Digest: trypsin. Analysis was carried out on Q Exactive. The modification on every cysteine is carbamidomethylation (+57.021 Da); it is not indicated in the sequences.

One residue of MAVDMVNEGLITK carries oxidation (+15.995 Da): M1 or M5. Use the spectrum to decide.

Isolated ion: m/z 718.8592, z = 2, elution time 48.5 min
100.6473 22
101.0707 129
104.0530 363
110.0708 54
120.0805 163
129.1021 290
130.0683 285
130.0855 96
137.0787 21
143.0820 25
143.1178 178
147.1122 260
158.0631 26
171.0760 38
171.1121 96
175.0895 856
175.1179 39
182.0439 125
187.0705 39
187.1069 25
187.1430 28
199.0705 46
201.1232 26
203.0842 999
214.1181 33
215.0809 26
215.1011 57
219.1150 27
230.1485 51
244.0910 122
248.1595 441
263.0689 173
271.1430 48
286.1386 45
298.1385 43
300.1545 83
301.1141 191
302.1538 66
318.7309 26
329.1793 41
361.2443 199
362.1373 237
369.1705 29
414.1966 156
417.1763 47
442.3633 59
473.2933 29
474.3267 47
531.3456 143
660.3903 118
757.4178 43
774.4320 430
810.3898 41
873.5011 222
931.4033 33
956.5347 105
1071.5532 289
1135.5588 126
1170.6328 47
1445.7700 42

M5 is the site: MAVDM(+15.99)VNEGLITK. Ion(s) b(2) at 203.0842, b(3) at 302.1538 and y(10) at 1135.5588: match for M5, no match for M1.

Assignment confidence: high
Peaks accounted for:
immonium M	104.0530
y(1)-H2O	129.1021
y(1)-NH3	130.0855
internal AV-CO	143.1178
y(1)	147.1122
internal AV	171.1121
a(2)	175.0895
internal EG	187.0705
internal VD-CO	187.1069
b(2)	203.0842
internal VN	214.1181
internal VD	215.1011
y(2)-H2O	230.1485
internal NE	244.0910
y(2)	248.1595
internal DM(+15.99)	263.0689
internal AVD	286.1386
internal EGL	300.1545
internal NEG	301.1141
b(3)	302.1538
y(3)	361.2443
internal VDM(+15.99)	362.1373
internal NEGL	414.1966
b(4)	417.1763
y(4)	474.3267
y(5)	531.3456
y(6)	660.3903
y(7)	774.4320
y(8)	873.5011
y(9)-CH4SO	956.5347
y(10)	1135.5588
y(11)-CH4SO	1170.6328